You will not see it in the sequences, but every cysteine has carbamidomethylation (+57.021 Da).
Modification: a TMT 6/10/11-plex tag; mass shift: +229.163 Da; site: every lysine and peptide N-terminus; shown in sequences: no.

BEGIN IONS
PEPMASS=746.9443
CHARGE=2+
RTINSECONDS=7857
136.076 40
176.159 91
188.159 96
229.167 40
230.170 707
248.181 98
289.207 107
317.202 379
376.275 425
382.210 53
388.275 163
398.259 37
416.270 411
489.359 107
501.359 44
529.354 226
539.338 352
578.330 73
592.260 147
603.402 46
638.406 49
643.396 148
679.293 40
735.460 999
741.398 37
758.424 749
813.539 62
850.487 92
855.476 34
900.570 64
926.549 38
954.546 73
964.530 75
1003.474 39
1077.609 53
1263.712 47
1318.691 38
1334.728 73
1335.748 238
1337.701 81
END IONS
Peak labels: 376.275 is y(1) +K, 539.338 is y(2) +Y, 638.406 is y(3) +V, 735.460 is y(4) +P, 850.487 is y(5) +D, 964.530 is y(6) +N, 1077.609 is y(7) +I, 317.202 is b(1) +S, 416.270 is b(2) +V, 529.354 is b(3) +I, 643.396 is b(4) +N, 758.424 is b(5) +D, 855.476 is b(6) +P, 954.546 is b(7) +V, 398.259 is b(2)-H2O, 741.398 is b(5)-NH3, 289.207 is a(1), 388.275 is a(2), 501.359 is a(3), 926.549 is a(7), 136.076 is Imm-Y, 230.170 is whole tag
Candidate peptides:
#1 SVINDPVYK 99%
PTMs: only the fixed ones; Molecular formula: C63[13C]8H115N13[15N]2O19; Calculated mass: 1491.8703 Da; Precursor mass error: +2.5 ppm; Matched intensity: 79%; Taxon: Homo sapiens; Neutral mass: 1491.874 Da; Order not fixed by the main ion series: none

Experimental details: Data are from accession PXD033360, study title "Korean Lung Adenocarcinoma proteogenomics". In terms of species, the sample is from Homo sapiens. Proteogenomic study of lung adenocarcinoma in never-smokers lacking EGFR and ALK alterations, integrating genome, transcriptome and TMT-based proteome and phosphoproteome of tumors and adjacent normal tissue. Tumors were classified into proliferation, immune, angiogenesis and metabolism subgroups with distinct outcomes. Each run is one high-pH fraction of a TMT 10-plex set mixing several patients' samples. The sample: material: lung tissue; clinical group: never-smoker lung adenocarcinoma without EGFR or ALK alteration; extract: tryptic peptides, high-pH reversed-phase fraction, global proteome; fraction: 22. Proteins were subjected to digestion with trypsin. Acquisition: HCD on Q Exactive.